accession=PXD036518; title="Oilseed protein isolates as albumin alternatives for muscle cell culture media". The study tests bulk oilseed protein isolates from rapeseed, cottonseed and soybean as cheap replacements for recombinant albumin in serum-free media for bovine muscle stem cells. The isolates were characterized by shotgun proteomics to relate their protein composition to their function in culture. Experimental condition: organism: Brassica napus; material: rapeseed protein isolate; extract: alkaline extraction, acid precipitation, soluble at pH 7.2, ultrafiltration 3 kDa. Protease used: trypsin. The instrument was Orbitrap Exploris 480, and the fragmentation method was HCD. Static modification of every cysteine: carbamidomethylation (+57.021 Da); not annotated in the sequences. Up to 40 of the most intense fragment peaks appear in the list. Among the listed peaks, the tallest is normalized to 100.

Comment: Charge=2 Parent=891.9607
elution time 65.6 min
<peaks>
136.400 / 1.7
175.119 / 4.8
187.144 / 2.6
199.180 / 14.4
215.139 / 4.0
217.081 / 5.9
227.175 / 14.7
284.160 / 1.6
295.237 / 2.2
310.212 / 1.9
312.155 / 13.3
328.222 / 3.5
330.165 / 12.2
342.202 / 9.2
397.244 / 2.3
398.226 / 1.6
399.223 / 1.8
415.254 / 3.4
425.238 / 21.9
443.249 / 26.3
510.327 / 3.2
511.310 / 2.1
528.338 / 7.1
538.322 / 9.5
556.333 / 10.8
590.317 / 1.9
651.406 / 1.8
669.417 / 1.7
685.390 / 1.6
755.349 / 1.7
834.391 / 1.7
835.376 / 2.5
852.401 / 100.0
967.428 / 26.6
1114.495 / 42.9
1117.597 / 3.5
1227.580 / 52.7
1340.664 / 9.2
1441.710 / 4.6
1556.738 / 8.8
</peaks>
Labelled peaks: 852.401 -> y7 | 1227.580 -> y10 | 1114.495 -> y9 | 967.428 -> y8 | 443.249 -> b4 | 425.238 -> b4-18 | 227.175 -> b2 | 199.180 -> a2 | 312.155 -> internal LDT-18 | 330.165 -> internal LDT | 556.333 -> b5 | 538.322 -> b5-18 | 1340.664 -> y11 | 342.202 -> b3 | 1556.738 -> y13 | 528.338 -> a5 | 217.081 -> internal DT | 175.119 -> y1 | 1441.710 -> y12 | 215.139 -> internal TI | 328.222 -> internal TIL | 415.254 -> a4 | 187.144 -> internal TI-28 | 835.376 -> y7-17 | 310.212 -> internal TIL-18 | 651.406 -> b6-18 | 834.391 -> y7-18 | 669.417 -> b6 | 755.349 -> y6
Best hit: ILDTILFDPSSCFVR - confident, 99%
Modified residues: only the fixed ones
Molecular formula: C81H127N19O24S
Precursor error: +2.6 ppm
Cleavages seen: 9 of 14
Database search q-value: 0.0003
Residues the ladder does not order: S10-V14